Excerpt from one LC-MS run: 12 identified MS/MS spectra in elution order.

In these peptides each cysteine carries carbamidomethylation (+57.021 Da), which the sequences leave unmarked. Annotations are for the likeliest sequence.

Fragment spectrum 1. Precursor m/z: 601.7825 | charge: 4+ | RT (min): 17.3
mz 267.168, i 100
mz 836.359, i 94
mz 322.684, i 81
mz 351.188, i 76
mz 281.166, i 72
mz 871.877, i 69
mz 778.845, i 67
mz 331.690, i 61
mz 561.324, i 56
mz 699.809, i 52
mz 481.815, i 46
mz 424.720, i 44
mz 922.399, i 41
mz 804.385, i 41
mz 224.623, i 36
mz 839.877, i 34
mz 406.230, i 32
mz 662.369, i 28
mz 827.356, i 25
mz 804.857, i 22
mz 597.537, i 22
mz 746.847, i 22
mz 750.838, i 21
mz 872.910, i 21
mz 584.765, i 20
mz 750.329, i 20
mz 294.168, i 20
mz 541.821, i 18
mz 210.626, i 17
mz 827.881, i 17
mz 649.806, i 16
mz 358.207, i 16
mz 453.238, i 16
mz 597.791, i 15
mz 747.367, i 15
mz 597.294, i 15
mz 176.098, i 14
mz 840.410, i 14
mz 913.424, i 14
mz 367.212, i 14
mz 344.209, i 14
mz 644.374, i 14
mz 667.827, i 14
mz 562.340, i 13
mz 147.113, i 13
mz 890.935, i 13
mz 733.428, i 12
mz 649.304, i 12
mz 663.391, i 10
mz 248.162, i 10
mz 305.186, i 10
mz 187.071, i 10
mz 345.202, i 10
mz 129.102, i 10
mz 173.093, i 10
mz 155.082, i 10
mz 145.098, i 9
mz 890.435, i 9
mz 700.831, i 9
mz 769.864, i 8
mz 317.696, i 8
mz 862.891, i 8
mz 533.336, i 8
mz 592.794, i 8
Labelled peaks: 147.113 (y1), 248.162 (y2), 305.186 (y3), 406.230 (y4), 584.765 (y11++), 699.809 (y13++), 750.329 (y14++), 778.845 (y15++), 836.359 (y16++), 871.877 (y17++), 922.399 (y18++), 294.168 (b2), 351.188 (b3), 176.098 (b3++), 224.623 (b4++), 561.324 (b5), 281.166 (b5++), 662.369 (b6), 331.690 (b6++), 367.212 (b7++), 424.720 (b8++), 453.238 (b9++), 129.102 (y1-H2O), 746.847 (y15-CH4SO++), 827.356 (y16-H2O++), 839.877 (y17-CH4SO++), 322.684 (b6-H2O++), 358.207 (b7-H2O++), 145.098 (internal TA-CO), 155.082 (internal GP), 173.093 (internal TA), 187.071 (internal AD)
Peptide call: RHGPLTADGTTEARSAM(ox)DDTGTK
Est. probability: 99%
Mods: oxidation on M17 | Protein: Tenascin-X (TNXB, P22105)

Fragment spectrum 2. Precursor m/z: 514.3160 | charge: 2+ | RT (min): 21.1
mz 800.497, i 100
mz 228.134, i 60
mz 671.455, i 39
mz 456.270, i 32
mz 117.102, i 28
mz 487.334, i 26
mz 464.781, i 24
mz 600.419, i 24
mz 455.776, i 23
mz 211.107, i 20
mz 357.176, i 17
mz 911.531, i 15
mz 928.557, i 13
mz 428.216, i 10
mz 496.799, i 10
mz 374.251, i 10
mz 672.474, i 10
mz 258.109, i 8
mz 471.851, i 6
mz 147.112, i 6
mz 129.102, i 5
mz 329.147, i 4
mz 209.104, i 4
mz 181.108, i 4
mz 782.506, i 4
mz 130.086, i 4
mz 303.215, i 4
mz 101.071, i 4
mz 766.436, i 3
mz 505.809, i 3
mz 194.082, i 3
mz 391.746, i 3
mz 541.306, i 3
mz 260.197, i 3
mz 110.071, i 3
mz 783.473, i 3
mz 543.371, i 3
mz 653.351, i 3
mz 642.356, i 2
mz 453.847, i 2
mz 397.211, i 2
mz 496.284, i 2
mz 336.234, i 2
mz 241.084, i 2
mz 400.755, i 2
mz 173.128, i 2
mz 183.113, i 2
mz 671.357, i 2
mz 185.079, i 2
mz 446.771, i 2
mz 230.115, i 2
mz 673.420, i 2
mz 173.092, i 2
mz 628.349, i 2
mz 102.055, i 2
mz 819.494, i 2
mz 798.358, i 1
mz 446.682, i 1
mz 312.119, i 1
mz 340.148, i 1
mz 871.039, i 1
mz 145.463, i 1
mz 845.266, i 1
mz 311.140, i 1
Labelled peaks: 147.112 (y1), 303.215 (y2), 374.251 (y3), 487.334 (y4), 600.419 (y5), 671.455 (y6), 336.234 (y6++), 800.497 (y7), 400.755 (y7++), 928.557 (y8), 464.781 (y8++), 228.134 (b2), 357.176 (b3), 428.216 (b4), 129.102 (y1-H2O), 130.086 (y1-NH3), 783.473 (y7-NH3), 391.746 (y7-H2O++), 911.531 (y8-NH3), 455.776 (y8-H2O++), 456.270 (y8-NH3++), 211.107 (b2-NH3), 340.148 (b3-NH3), 230.115 (internal QE-CO), 258.109 (internal QE), 329.147 (internal QEA), 101.071 (Imm-Q), 102.055 (Imm-E)
Peptide call: VQEAILARK
Est. probability: 99%
Mods: none | Protein: Nesprin-1 (SYNE1, Q8NF91)

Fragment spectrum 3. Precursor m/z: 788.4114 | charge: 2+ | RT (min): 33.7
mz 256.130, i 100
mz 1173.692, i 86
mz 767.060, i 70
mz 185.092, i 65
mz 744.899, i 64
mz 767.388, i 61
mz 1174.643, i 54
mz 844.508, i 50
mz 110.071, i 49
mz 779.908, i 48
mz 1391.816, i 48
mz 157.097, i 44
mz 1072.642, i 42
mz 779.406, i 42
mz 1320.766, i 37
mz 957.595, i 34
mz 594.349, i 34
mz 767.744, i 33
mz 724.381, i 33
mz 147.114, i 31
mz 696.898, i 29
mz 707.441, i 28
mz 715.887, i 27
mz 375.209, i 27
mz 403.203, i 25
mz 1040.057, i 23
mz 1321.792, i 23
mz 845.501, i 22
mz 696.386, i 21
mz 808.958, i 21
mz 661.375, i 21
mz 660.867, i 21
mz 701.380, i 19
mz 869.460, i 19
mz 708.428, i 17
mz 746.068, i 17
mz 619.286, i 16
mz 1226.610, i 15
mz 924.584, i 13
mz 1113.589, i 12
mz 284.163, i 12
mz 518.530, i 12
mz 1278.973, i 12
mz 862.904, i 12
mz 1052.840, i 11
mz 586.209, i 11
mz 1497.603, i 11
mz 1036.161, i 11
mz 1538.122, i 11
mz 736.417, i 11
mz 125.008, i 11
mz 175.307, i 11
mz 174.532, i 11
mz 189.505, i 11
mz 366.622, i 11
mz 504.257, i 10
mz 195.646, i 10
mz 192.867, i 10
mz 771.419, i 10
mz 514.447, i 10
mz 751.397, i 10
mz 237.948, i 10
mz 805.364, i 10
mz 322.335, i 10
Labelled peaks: 147.114 (y1), 594.349 (y4), 660.867 (y10++), 696.386 (y11++), 744.899 (y12++), 185.092 (b2), 256.130 (b3), 403.203 (b4), 504.257 (b5), 619.286 (b6), 157.097 (a2), 779.406 (prec-H2O++), 779.908 (prec-NH3++), 110.071 (Imm-H), 661.375 (y10++ 13C)
Peptide call: SPAFTDLHLRYQK
Est. probability: 90%
Mods: none | Protein: Apolipoprotein B-100 (APOB, P04114)

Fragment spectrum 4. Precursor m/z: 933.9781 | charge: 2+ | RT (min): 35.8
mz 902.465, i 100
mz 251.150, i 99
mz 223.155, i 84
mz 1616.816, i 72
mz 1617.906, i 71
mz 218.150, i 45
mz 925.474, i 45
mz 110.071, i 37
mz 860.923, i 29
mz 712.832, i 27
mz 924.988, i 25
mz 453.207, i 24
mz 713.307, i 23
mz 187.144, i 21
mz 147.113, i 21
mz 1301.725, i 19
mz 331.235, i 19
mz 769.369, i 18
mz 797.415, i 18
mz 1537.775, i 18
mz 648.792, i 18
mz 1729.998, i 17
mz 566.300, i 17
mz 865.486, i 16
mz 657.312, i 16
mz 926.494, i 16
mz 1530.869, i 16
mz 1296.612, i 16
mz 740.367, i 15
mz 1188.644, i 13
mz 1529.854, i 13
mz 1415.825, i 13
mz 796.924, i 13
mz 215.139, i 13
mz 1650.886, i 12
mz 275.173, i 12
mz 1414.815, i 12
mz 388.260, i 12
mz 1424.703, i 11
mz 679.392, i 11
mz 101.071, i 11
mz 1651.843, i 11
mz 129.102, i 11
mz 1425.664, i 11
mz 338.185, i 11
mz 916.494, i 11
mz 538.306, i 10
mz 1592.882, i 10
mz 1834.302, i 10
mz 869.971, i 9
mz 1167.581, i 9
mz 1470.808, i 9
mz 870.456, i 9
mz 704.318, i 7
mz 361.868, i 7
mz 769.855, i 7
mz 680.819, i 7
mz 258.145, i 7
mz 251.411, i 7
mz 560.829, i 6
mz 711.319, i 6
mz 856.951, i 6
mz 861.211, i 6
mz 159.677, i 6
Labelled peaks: 147.113 (y1), 275.173 (y2), 388.260 (y3), 1616.816 (y13), 251.150 (b2), 338.185 (b3), 453.207 (b4), 566.300 (b5), 740.367 (b12++), 860.923 (b14++), 129.102 (y1-H2O), 258.145 (y2-NH3), 856.951 (y14-NH3++), 223.155 (a2), 924.988 (prec-H2O++), 925.474 (prec-NH3++), 101.071 (Imm-Q), 110.071 (Imm-H)
Peptide call: HLSDIIEEREQELQK
Est. probability: 99%
Mods: none | Protein: Spectrin alpha chain, erythrocytic 1 (SPTA1, P02549)

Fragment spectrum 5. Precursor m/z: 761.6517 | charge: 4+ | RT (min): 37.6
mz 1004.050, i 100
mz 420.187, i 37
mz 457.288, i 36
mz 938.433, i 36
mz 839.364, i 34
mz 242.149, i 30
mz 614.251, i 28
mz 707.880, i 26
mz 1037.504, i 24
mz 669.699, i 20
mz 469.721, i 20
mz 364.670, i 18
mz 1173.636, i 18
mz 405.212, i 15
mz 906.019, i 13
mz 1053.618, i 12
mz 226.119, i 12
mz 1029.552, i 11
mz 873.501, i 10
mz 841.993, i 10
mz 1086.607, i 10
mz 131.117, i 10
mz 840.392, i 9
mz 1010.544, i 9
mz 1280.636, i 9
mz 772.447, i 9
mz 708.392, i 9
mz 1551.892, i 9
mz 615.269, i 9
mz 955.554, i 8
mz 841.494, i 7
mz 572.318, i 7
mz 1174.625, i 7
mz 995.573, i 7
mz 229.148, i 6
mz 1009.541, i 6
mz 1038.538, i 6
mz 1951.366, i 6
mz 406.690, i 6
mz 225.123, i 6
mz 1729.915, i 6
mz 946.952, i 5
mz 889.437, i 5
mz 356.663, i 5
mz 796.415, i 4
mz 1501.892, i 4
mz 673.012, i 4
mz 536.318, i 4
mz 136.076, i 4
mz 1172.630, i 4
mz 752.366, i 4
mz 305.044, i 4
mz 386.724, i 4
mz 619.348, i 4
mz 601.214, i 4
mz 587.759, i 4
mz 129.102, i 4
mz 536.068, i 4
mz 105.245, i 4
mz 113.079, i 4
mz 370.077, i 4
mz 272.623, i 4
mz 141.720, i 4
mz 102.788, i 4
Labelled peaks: 457.288 (y4), 229.148 (y4++), 572.318 (y5), 386.724 (y7++), 1004.050 (y19++), 669.699 (y19+++), 614.251 (b5), 839.364 (b7), 420.187 (b7++), 938.433 (b8), 469.721 (b8++), 1037.504 (b9), 129.102 (y1-H2O), 226.119 (internal QP)
Peptide call: (ac)-DRDGQPQVVPVEGPQRSAVITSLDPGRK
Est. probability: 90%
Mods: acetylation on the N-terminus | Protein: Tenascin-X (TNXB, P22105)

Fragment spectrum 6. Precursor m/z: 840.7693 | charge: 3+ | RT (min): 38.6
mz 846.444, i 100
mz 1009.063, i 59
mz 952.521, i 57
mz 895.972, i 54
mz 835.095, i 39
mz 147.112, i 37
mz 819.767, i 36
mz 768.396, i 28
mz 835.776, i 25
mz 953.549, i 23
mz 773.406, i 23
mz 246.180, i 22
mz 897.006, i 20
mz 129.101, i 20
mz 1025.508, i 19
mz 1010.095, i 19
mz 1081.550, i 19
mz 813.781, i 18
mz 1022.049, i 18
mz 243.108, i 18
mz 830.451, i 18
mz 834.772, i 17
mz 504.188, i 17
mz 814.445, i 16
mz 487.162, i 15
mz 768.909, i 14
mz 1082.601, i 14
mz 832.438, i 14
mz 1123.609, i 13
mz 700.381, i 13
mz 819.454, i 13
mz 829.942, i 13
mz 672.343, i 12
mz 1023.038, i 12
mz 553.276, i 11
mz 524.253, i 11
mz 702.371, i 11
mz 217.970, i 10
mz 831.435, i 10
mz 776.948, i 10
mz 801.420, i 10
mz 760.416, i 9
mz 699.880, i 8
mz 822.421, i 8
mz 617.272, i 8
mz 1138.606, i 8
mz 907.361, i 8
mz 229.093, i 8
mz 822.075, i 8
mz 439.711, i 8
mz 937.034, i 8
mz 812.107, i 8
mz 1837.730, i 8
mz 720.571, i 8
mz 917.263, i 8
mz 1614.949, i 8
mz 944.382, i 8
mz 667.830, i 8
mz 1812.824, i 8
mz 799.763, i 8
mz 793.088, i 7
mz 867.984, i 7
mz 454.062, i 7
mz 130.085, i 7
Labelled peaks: 147.112 (y1), 246.180 (y2), 699.880 (y12++), 768.396 (y13++), 846.444 (y15++), 895.972 (y16++), 952.521 (y17++), 1009.063 (y18++), 1082.601 (y19++), 243.108 (b3), 504.188 (b5), 617.272 (b6), 129.101 (y1-H2O), 130.085 (y1-NH3), 487.162 (b5-NH3), 553.276 (b11-NH3++), 834.772 (prec-H2O+++), 835.095 (prec-NH3+++), 229.093 (internal NN), 700.381 (y12++ 13C)
Peptide call: AGNNM(ox)LLVGVHGPRTPCEEILVK
Est. probability: 90%
Mods: oxidation on M5 | Protein: Filamin-A (FLNA, P21333)

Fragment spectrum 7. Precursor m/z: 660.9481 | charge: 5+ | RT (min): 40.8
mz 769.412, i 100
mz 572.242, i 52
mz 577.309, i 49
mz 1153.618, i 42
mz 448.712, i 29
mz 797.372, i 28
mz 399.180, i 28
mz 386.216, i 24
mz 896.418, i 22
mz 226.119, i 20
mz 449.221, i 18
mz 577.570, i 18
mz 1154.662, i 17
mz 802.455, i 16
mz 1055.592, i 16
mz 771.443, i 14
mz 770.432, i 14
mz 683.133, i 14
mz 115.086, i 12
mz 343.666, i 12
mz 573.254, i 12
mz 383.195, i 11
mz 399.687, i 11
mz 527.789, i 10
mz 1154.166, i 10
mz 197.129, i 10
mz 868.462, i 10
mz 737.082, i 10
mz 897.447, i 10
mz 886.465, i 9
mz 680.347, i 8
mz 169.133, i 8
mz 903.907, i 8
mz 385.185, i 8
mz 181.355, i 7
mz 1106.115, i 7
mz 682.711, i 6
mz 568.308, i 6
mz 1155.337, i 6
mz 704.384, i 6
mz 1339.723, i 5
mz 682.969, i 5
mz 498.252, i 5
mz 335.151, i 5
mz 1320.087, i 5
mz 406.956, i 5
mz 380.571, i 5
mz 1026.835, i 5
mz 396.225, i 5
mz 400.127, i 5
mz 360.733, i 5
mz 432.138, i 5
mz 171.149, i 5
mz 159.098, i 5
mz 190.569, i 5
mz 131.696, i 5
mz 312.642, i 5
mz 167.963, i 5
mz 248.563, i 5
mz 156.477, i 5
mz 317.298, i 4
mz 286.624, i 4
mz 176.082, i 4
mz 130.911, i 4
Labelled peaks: 386.216 (y6++), 886.465 (y7), 1153.618 (y10), 577.309 (y10++), 1339.723 (y12), 769.412 (y21+++), 572.242 (b5), 286.624 (b5++), 335.151 (b6++), 399.180 (b7++), 896.418 (b8), 448.712 (b8++), 498.252 (b9++), 568.308 (y10-H2O++), 680.347 (b13-H2O++), 169.133 (internal VP-CO), 197.129 (internal VP), 226.119 (internal QP), 383.195 (internal PVEG)
Peptide call: DRDGQPQVVPVEGSLREVSVPGLDPAHRYK
Est. probability: 90%
Mods: none | Protein: Tenascin-X (TNXB, P22105)

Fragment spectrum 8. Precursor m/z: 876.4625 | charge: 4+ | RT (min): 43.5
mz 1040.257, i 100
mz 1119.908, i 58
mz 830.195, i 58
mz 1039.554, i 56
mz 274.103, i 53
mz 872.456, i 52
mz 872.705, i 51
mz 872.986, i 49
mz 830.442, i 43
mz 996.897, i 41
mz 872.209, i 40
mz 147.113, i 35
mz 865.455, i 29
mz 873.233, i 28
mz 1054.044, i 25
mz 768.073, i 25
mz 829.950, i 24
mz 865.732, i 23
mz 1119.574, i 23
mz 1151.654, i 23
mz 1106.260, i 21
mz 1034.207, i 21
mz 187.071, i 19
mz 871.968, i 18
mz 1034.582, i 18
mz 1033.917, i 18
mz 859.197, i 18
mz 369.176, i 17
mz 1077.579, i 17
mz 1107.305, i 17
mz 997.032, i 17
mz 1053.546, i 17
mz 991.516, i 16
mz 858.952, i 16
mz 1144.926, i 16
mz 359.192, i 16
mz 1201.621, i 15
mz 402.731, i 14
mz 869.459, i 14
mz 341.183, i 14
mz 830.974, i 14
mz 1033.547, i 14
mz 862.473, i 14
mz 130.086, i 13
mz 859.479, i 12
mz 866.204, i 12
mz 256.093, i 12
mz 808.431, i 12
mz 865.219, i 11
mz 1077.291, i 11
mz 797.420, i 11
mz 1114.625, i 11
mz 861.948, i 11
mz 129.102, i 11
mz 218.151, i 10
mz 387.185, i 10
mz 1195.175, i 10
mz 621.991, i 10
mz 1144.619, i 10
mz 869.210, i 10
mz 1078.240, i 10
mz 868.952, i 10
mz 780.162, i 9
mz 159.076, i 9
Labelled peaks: 147.113 (y1), 218.151 (y2), 402.731 (y7++), 621.991 (y16+++), 1053.546 (y18++), 768.073 (y20+++), 1039.554 (y28+++), 1106.260 (y30+++), 187.071 (b2), 274.103 (b3), 387.185 (b4), 1201.621 (b12), 1119.574 (b31+++), 129.102 (y1-H2O), 130.086 (y1-NH3), 256.093 (b3-H2O), 369.176 (b4-H2O), 159.076 (a2), 359.192 (a4), 871.968 (prec-H2O++++), 872.209 (prec-NH3++++), 872.456 (prec-NH3++++ 13C), 872.705 (prec-NH3++++ 13C2), 1054.044 (y18++ 13C), 1119.908 (b31+++ 13C)
Peptide call: ADSIQGTARTLSPVLESPRDLQFSEIRETSAK
Est. probability: 90%
Mods: none

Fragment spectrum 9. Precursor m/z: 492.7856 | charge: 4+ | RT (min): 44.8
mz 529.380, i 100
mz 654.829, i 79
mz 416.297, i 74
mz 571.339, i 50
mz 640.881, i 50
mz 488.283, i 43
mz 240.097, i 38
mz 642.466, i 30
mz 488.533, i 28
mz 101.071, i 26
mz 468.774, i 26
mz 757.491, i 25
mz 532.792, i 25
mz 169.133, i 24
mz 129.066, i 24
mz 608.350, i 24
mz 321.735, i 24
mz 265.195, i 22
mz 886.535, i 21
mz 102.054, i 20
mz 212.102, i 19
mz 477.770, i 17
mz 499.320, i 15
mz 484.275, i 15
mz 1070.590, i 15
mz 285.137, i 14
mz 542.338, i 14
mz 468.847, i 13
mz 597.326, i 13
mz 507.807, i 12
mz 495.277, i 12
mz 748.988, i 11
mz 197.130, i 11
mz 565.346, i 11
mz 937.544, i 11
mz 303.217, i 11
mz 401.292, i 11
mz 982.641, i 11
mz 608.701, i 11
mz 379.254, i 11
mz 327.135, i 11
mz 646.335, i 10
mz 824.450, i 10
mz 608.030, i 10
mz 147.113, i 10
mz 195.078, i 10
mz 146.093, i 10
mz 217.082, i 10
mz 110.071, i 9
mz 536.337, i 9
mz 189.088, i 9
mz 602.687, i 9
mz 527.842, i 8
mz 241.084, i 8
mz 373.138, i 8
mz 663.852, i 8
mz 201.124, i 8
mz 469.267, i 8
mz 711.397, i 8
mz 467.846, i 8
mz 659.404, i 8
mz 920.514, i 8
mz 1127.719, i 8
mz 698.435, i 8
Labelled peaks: 147.113 (y1), 303.217 (y2), 416.297 (y3), 529.380 (y4), 265.195 (y4++), 642.466 (y5), 321.735 (y5++), 757.491 (y6), 379.254 (y6++), 886.535 (y7), 507.807 (y8++), 499.320 (y12+++), 542.338 (y13+++), 571.339 (y14+++), 477.770 (b8++), 240.097 (b2-NH3), 327.135 (b3-NH3), 468.774 (b8-H2O++), 469.267 (b8-NH3++), 532.792 (b9-H2O++), 597.326 (b10-H2O++), 654.829 (b11-H2O++), 824.450 (b14-H2O++), 101.071 (a1), 488.283 (prec-H2O++++), 488.533 (prec-NH3++++), 189.088 (internal SE-CO), 217.082 (internal SE), 373.138 (internal QED), 102.054 (Imm-E)
Peptide call: QQSELRVLQEDILLRK
Est. probability: 99%
Mods: none | Protein: Dystonin (DST, Q03001)

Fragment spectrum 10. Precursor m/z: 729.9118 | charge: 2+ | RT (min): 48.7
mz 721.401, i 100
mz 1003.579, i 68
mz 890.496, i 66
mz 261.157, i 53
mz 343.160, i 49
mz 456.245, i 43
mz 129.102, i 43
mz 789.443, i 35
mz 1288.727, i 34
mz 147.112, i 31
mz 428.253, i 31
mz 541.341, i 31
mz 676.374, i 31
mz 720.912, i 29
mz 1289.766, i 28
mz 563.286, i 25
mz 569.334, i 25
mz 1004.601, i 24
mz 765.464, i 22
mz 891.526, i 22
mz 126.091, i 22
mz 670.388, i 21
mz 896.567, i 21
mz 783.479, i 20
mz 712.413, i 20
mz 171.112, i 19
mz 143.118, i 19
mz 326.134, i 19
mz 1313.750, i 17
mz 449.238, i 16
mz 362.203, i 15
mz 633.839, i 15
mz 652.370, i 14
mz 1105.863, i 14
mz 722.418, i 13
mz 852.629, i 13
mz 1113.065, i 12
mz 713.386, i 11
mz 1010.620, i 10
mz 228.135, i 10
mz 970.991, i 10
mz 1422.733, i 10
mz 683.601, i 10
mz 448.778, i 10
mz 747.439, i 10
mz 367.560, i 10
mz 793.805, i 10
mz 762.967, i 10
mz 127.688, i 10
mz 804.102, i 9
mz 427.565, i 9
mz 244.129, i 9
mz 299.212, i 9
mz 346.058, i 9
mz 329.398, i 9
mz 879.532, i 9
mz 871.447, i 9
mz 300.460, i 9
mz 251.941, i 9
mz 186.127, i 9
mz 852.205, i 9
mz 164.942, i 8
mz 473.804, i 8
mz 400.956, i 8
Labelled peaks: 147.112 (y1), 261.157 (y2), 362.203 (y3), 449.238 (y4), 563.286 (y5), 676.374 (y6), 789.443 (y7), 890.496 (y8), 1003.579 (y9), 1288.727 (y12), 171.112 (b1), 228.135 (b2), 343.160 (b3), 456.245 (b4), 569.334 (b5), 670.388 (b6), 448.778 (b8++), 129.102 (y1-H2O), 244.129 (y2-NH3), 326.134 (b3-NH3), 652.370 (b6-H2O), 765.464 (b7-H2O), 879.532 (b8-NH3), 143.118 (a1), 428.253 (a4), 720.912 (prec-H2O++), 721.401 (prec-NH3++)
Peptide call: (ac)-KGDILTLLNSTNK
Est. probability: 99%
Mods: acetylation on the N-terminus | Protein: Spectrin alpha chain, non-erythrocytic 1 (SPTAN1, Q13813)

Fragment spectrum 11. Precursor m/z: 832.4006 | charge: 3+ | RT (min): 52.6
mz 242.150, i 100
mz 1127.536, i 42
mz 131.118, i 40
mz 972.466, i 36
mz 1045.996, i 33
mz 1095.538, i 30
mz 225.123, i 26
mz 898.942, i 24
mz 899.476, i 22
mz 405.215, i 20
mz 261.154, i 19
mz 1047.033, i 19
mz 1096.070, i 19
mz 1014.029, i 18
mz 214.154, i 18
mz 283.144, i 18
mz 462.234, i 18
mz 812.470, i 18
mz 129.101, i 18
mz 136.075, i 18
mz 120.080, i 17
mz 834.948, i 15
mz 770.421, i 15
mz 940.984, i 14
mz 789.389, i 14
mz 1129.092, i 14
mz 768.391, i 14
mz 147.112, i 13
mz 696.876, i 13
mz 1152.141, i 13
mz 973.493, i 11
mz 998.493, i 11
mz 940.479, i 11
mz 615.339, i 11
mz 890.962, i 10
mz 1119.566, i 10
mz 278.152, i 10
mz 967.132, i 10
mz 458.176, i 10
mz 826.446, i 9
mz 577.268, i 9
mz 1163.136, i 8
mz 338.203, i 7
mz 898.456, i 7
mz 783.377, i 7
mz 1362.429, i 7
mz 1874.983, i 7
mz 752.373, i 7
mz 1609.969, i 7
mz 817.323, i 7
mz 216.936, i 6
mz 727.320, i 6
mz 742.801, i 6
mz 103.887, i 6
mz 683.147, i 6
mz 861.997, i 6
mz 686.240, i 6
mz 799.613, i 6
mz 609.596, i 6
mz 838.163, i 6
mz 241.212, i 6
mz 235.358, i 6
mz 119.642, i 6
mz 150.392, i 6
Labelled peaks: 147.112 (y1), 261.154 (y2), 462.234 (y4), 577.268 (y5), 615.339 (y11++), 696.876 (y12++), 898.942 (y15++), 972.466 (y16++), 1045.996 (y17++), 1127.536 (y18++), 242.150 (b2), 405.215 (b3), 129.101 (y1-H2O), 1095.538 (y18-CH4SO++), 225.123 (b2-NH3), 214.154 (a2), 458.176 (internal YFM(ox)), 120.080 (Imm-F), 136.075 (Imm-Y)
Peptide call: LQYFM(ox)EQFYGIIRNVDSNNK
Est. probability: 90%
Mods: oxidation on M5 | Protein: DNA-dependent protein kinase catalytic subunit (PRKDC, P78527)

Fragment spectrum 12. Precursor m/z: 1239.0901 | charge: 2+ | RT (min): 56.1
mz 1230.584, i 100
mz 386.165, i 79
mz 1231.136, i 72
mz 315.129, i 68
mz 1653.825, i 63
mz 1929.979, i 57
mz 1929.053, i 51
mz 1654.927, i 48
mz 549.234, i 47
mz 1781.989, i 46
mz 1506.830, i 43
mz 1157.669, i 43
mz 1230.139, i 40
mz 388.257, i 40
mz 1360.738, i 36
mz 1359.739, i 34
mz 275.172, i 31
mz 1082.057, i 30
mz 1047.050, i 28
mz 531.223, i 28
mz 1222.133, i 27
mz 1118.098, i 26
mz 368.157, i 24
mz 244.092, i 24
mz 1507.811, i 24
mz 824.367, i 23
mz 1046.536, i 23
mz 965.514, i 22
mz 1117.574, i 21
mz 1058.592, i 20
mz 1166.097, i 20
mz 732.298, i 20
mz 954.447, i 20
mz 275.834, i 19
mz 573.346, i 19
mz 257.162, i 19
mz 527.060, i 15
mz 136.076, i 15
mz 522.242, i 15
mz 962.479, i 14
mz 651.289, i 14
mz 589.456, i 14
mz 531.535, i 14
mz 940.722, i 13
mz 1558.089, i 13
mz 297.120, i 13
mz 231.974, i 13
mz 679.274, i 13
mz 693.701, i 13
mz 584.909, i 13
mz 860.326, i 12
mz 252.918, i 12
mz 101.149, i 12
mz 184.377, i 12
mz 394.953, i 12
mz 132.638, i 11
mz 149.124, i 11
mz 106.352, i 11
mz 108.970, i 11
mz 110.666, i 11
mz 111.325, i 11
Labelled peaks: 275.172 (y2), 388.257 (y3), 573.346 (y5), 1653.825 (y14), 244.092 (b2), 315.129 (b3), 386.165 (b4), 549.234 (b5), 824.367 (b7), 257.162 (y2-H2O), 297.120 (b3-H2O), 368.157 (b4-H2O), 531.223 (b5-H2O), 679.274 (b6-NH3), 1230.584 (prec-NH3++), 136.076 (Imm-Y)
Peptide call: ENAAYFQFFSDVREAEGQLQK
Est. probability: 90%
Mods: none | Protein: Plectin (PLEC, Q15149)

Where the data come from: Biological source: Homo sapiens. Enzymatic digestion was performed using trypsin. Fragment ions were generated by HCD.